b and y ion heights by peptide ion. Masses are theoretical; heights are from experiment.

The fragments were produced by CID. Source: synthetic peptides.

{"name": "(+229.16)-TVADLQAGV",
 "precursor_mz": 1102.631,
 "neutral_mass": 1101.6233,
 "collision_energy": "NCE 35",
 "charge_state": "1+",
 "peakList": [[331.218,0.03,"b1"],[430.286,0.09,"b2"],[501.323,0.10,"b3"],[616.350,1.00,"b4"],[729.434,0.41,"b5"],[772.420,0.01,"y8"],[857.493,0.96,"b6"],[928.530,0.84,"b7"],[985.552,0.38,"b8"]]}

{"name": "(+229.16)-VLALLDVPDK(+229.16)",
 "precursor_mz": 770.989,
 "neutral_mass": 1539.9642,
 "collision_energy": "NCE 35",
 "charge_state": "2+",
 "peakList": [[329.239,0.18,"b1"],[376.276,0.54,"y1"],[442.323,0.20,"b2"],[491.303,0.03,"y2"],[513.360,0.33,"b3"],[514.813,0.03,"y7²⁺"],[588.355,0.84,"y3"],[626.444,0.41,"b4"],[687.424,0.80,"y4"],[739.528,0.33,"b5"],[802.451,0.31,"y5"],[854.555,1.00,"b6"],[915.535,0.28,"y6"],[953.623,0.63,"b7"],[1028.619,0.19,"y7"],[1099.656,0.17,"y8"],[1165.703,0.28,"b9"],[1212.740,0.14,"y9"]]}

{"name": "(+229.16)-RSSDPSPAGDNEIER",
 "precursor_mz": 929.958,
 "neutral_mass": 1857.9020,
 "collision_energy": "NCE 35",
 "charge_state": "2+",
 "peakList": [[386.271,0.01,"b1"],[417.246,0.01,"y3"],[560.335,0.02,"b3"],[600.296,0.01,"b10²⁺"],[657.318,0.04,"b11²⁺"],[660.331,0.16,"y5"],[675.362,1.00,"b4"],[721.839,0.02,"b12²⁺"],[778.381,0.02,"b13²⁺"],[832.380,0.02,"y7"],[842.902,0.03,"b14²⁺"],[903.417,0.06,"y8"],[1000.469,0.02,"y9"],[1184.554,1.00,"y11"],[1199.585,0.15,"b10"],[1473.645,0.02,"y14"],[1684.798,0.03,"b14"]]}

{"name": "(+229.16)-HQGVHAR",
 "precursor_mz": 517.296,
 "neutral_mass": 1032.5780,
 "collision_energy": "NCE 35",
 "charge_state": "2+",
 "peakList": [[175.119,0.35,"y1"],[246.156,0.11,"y2"],[326.192,0.03,"b4²⁺"],[367.229,0.49,"b1"],[383.215,0.08,"y3"],[394.722,1.00,"b5²⁺"],[430.240,0.58,"b6²⁺"],[482.283,0.11,"y4"],[495.288,0.63,"b2"],[539.305,0.47,"y5"],[552.309,0.14,"b3"],[651.378,0.64,"b4"],[667.363,0.86,"y6"],[788.436,0.42,"b5"],[859.474,0.65,"b6"]]}

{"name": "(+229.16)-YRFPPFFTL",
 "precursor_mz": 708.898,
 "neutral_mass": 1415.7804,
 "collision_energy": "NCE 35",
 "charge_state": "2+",
 "peakList": [[233.150,0.07,"y2"],[380.218,0.02,"y3"],[393.234,0.05,"b1"],[397.232,0.04,"b4²⁺"],[445.758,0.14,"b5²⁺"],[519.292,0.40,"b6²⁺"],[549.335,0.24,"b2"],[592.826,0.82,"b7²⁺"],[624.339,0.05,"y5"],[643.350,1.00,"b8²⁺"],[696.403,0.14,"b3"],[721.392,0.39,"y6"],[793.456,0.04,"b4"],[868.460,0.06,"y7"],[1024.562,0.07,"y8"],[1037.577,0.26,"b6"],[1184.645,0.20,"b7"],[1285.693,0.02,"b8"]]}

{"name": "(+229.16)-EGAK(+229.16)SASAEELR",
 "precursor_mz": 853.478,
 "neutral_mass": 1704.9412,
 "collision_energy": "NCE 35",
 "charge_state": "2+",
 "peakList": [[288.203,0.28,"y2"],[359.213,0.10,"b1"],[416.234,0.04,"b2"],[417.246,0.15,"y3"],[487.271,0.06,"b3"],[501.803,0.03,"b6²⁺"],[545.319,0.05,"b7²⁺"],[546.288,0.02,"y4"],[580.837,0.06,"b8²⁺"],[610.346,0.05,"y9²⁺"],[617.325,0.06,"y5"],[645.359,0.27,"b9²⁺"],[645.864,0.03,"y10²⁺"],[674.375,1.00,"y11²⁺"],[704.357,0.11,"y6"],[709.880,0.63,"b10²⁺"],[766.422,0.37,"b11²⁺"],[775.394,0.62,"y7"],[862.427,0.13,"y8"],[931.561,0.09,"b5"],[1002.598,0.10,"b6"],[1089.630,0.08,"b7"],[1160.668,0.08,"b8"],[1219.684,0.07,"y9"],[1289.710,0.26,"b9"],[1290.721,0.14,"y10"],[1347.743,0.20,"y11"],[1418.753,0.50,"b10"],[1531.837,0.20,"b11"]]}

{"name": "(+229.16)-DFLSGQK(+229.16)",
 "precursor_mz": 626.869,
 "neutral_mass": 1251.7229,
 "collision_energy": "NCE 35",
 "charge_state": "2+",
 "peakList": [[345.197,0.78,"b1"],[376.276,0.12,"y1"],[492.266,0.06,"b2"],[504.334,0.12,"y2"],[561.356,0.08,"y3"],[605.350,0.06,"b3"],[648.388,0.10,"y4"],[692.382,0.03,"b4"],[749.403,0.05,"b5"],[761.472,0.08,"y5"],[877.462,0.06,"b6"],[908.540,1.00,"y6"]]}

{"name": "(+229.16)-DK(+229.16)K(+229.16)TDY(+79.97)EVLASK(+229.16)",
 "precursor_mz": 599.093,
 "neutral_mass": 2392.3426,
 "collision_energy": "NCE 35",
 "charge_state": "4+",
 "peakList": [[324.218,0.02,"y4²⁺"],[345.197,0.08,"b1"],[351.731,0.03,"b2²⁺"],[353.909,0.03,"b3³⁺"],[376.276,0.27,"y1"],[387.592,0.04,"b4³⁺"],[425.934,0.63,"b5³⁺"],[463.308,0.49,"y2"],[506.944,0.04,"b6³⁺"],[530.360,0.04,"b3²⁺"],[534.345,0.60,"y3"],[549.958,0.56,"b7³⁺"],[559.788,0.09,"y7²⁺"],[564.639,0.07,"y10³⁺"],[580.884,0.31,"b4²⁺"],[582.981,1.00,"b8³⁺"],[617.302,0.03,"y8²⁺"],[620.676,0.92,"b9³⁺"],[638.397,0.22,"b5²⁺"],[644.355,0.23,"b10³⁺"],[647.429,0.19,"y4"],[667.826,0.17,"y9²⁺"],[673.365,0.07,"b11³⁺"],[683.725,0.10,"y11³⁺"],[702.455,0.02,"b2"],[746.497,0.17,"y5"],[759.912,0.02,"b6²⁺"],[824.434,0.13,"b7²⁺"],[846.455,0.02,"y10²⁺"],[873.968,0.25,"b8²⁺"],[875.540,0.06,"y6"],[930.510,0.06,"b9²⁺"],[966.028,0.02,"b10²⁺"],[1118.570,0.06,"y7"]]}

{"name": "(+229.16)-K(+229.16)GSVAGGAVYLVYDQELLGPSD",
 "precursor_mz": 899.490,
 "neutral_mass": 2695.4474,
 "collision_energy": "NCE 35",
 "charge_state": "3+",
 "peakList": [[318.130,0.03,"y3"],[375.151,0.08,"y4"],[488.235,0.03,"y5"],[508.319,0.01,"b7²⁺"],[543.837,0.02,"b8²⁺"],[587.428,0.01,"b1"],[593.371,0.06,"b9²⁺"],[601.319,0.02,"y6"],[731.482,0.11,"b3"],[780.979,0.23,"b12²⁺"],[858.420,0.01,"y8"],[862.511,0.09,"b13²⁺"],[920.024,0.04,"b14²⁺"],[973.447,0.02,"y9"],[984.054,0.03,"b15²⁺"],[1048.575,0.09,"b16²⁺"],[1105.117,0.21,"b17²⁺"],[1136.511,0.06,"y10"],[1161.659,1.00,"b18²⁺"],[1190.170,0.36,"b19²⁺"],[1235.579,0.01,"y11"],[1511.726,0.01,"y13"]]}

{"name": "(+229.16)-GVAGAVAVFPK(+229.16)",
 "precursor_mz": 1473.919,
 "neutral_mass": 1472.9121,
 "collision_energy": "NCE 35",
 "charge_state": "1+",
 "peakList": [[457.297,0.04,"b3"],[473.328,0.23,"y2"],[514.319,0.12,"b4"],[585.356,0.29,"b5"],[620.397,0.21,"y3"],[684.424,0.41,"b6"],[719.465,0.09,"y4"],[755.461,0.72,"b7"],[790.502,0.13,"y5"],[854.530,1.00,"b8"],[889.571,0.06,"y6"],[960.608,0.01,"y7"],[1001.598,1.00,"b9"],[1017.629,0.07,"y8"],[1088.667,0.07,"y9"],[1187.735,0.02,"y10"]]}

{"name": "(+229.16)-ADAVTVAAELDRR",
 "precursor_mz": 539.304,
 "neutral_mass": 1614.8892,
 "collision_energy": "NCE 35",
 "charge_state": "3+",
 "peakList": [[166.114,1.00,"y2²⁺"],[175.119,0.17,"y1"],[223.627,0.01,"y3²⁺"],[280.169,0.16,"y4²⁺"],[301.207,0.03,"b1"],[331.220,0.20,"y2"],[344.690,0.11,"y5²⁺"],[380.209,0.07,"y6²⁺"],[415.728,0.05,"y7²⁺"],[416.234,0.28,"b2"],[446.247,0.03,"y3"],[465.262,0.10,"y8²⁺"],[487.271,0.22,"b3"],[515.786,0.05,"y9²⁺"],[559.331,0.04,"y4"],[565.320,0.02,"y10²⁺"],[586.340,0.29,"b4"],[600.838,0.44,"y11²⁺"],[658.352,0.09,"y12²⁺"],[687.387,0.40,"b5"],[688.374,0.15,"y5"],[721.396,0.70,"b12²⁺"],[759.411,0.05,"y6"],[786.456,0.20,"b6"],[830.448,0.04,"y7"],[857.493,0.14,"b7"],[928.530,0.08,"b8"],[929.516,0.05,"y8"],[1057.573,0.11,"b9"],[1170.657,0.03,"b10"],[1285.684,0.82,"b11"]]}

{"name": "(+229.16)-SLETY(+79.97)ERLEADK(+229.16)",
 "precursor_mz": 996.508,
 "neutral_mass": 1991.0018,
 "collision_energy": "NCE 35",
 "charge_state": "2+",
 "peakList": [[317.202,0.05,"b1"],[376.276,0.92,"y1"],[430.286,0.09,"b2"],[480.787,0.01,"y6²⁺"],[491.303,0.07,"y2"],[545.309,0.05,"y7²⁺"],[559.329,0.16,"b3"],[562.340,0.20,"y3"],[651.321,0.02,"b8²⁺"],[660.377,0.05,"b4"],[666.824,0.09,"y8²⁺"],[691.382,0.06,"y4"],[715.842,0.08,"b9²⁺"],[717.347,0.06,"y9²⁺"],[751.360,0.05,"b10²⁺"],[781.869,0.02,"y10²⁺"],[804.466,0.15,"y5"],[808.874,0.48,"b11²⁺"],[838.411,0.10,"y11²⁺"],[903.406,0.14,"b5"],[960.568,0.41,"y6"],[1032.449,0.16,"b6"],[1089.610,0.08,"y7"],[1188.550,0.07,"b7"],[1301.634,0.04,"b8"],[1332.640,0.18,"y8"],[1430.677,0.19,"b9"],[1433.688,0.08,"y9"],[1501.714,0.08,"b10"],[1562.730,0.01,"y10"],[1616.741,1.00,"b11"],[1675.814,0.02,"y11"]]}

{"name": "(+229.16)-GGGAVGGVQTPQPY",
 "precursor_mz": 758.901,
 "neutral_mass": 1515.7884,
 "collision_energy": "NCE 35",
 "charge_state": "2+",
 "peakList": [[279.134,0.36,"y2"],[287.192,0.01,"b1"],[401.235,0.03,"b3"],[407.193,0.02,"y3"],[472.272,0.11,"b4"],[504.245,0.45,"y4"],[571.340,0.26,"b5"],[605.293,0.20,"y5"],[628.362,0.10,"b6"],[685.383,0.26,"b7"],[733.352,0.61,"y6"],[784.451,0.78,"b8"],[832.420,0.03,"y7"],[889.441,0.03,"y8"],[912.510,0.22,"b9"],[946.463,0.20,"y9"],[1013.558,1.00,"b10"],[1045.531,0.04,"y10"],[1230.611,0.01,"y13"],[1238.669,0.58,"b12"]]}